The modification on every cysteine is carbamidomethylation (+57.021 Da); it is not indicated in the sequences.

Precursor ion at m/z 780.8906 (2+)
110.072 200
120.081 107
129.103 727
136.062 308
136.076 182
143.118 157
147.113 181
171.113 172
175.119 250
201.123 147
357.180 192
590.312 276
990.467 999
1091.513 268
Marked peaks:
  175.12 y1 +R
  590.31 y5
  990.47 y9
  1091.51 y10 +T
  357.18 b4
  143.12 internal LG-CO
  171.11 internal LG
Proposed peptide: ADLGLTPTSDGNMIR (strong, 90%)
Mods: none; Elemental formula: C64H109N19O24S; Calculated mass: 1559.7614 Da; Intensity explained: 56%; Backbone bonds with an ion: 5 of 14; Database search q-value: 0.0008; From protein: Ribosome-recycling factor (frr, P81101); Organism: Bacillus subtilis; Measured neutral mass: 1559.767 Da

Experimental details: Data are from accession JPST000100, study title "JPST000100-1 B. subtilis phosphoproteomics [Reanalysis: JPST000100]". Organism: Bacillus subtilis. Sample conditions: extract: phosphopeptide enrichment. Protein cleavage by trypsin. Instrument for these spectra: TripleTOF 5600.